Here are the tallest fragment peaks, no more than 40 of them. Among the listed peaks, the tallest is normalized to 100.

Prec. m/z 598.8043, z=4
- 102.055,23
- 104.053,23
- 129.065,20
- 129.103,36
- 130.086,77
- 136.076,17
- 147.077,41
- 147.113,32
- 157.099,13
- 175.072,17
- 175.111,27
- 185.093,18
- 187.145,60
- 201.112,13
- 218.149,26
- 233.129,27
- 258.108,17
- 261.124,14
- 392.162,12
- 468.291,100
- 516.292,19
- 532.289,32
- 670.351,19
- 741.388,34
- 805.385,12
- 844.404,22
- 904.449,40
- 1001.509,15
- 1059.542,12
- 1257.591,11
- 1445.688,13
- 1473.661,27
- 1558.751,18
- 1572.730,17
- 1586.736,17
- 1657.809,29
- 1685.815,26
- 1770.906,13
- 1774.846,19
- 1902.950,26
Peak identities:
- 147.113: y1
- 218.149: y2
- 1902.950: y16
- 175.072: b2
- 129.103: y1-H2O
- 130.086: y1-NH3
- 258.108: b3-H2O
- 147.077: a2
- 102.055: E immonium
Top candidate: SSTTLTDDQIRDNERTEVLAK [0.60]
Observed mass: 2391.188 Da

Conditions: Sample: Corynebacterium glutamicum ATCC 13032. Experimental condition: strain: ATCC 13032; genotype: wild type; material: cells; medium: glucose minimal medium; time: late exponential phase; treatment: regular iron; dose: 36 µM iron. Proteolysis was carried out with trypsin. For these measurements the instrument was TripleTOF 6600.